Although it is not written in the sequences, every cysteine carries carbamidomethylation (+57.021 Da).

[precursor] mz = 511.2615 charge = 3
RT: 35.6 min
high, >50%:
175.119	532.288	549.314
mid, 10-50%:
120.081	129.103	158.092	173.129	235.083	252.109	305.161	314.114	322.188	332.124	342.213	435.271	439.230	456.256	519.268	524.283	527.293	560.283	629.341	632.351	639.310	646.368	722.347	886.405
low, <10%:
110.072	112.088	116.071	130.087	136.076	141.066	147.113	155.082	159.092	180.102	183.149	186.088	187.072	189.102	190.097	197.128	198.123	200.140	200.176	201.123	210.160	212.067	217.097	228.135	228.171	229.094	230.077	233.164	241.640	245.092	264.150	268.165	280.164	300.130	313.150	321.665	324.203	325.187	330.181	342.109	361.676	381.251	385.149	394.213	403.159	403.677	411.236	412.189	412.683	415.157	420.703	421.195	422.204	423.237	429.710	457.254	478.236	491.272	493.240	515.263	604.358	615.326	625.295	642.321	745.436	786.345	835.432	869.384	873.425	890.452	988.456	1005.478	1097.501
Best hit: KVNNADD[Dehydrated]FPNLFR
Est. probability: 90%
Mods: dehydration on D7; Molecular formula: C69H102N20O20; Calculated monoisotopic mass: 1530.7579 Da; Cleavages seen: 10 of 12; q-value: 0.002; Measured neutral mass: 1530.763 Da; Order not fixed by the main ion series: K1-V2, D7-F8
Annotation:
ion	m/z
imm R-NH3	112.088
imm F	120.081
y1-NH3	158.092
y1	175.119
internal NA	186.088
internal AD	187.072
internal NL-CO	200.140
a2	200.176
b2-H2O	210.160
internal D[Dehydrated]F-CO	217.097
internal NL	228.135
b2	228.171
internal NN	229.094
internal D[Dehydrated]F	245.092
b5(2+)	264.150
internal NNA	300.130
y2-NH3	305.161
b6-NH3(2+)	313.150
b6(2+)	321.665
y2	322.188
b3-H2O	324.203
b3-NH3	325.187
b3	342.213
internal NNAD	415.157
y3	435.271
b4-NH3	439.230
b4	456.256
b5	527.293
y4-NH3	532.288
y4	549.314
b6-NH3	625.295
y5-NH3	629.341
b6	642.321
y5	646.368
b8-NH3	869.384
y7-NH3	873.425
b8	886.405
y7	890.452
y8-NH3	988.456
y8	1005.478
b10	1097.501

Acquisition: The sample is from Homo sapiens. HepG2 cells transfected with Flag/SBP-PHF2; anti-Flag or streptavidin affinity pull-down; SDS-PAGE, in-gel reduction, alkylation and trypsin digestion; nanoLC (Easy nLC-1000) Q Exactive, data-dependent top-20 MS/MS, 70 min gradient. Conditions of this sample: strain: HepG2; material: cells; genotype: overexpression of Flag/SBP-tagged PHF2; extract: streptavidin affinity pull-down; treatment: bait: Flag/SBP-PHF2. Digest: trypsin. MS2 spectra: HCD, acquired on Q Exactive.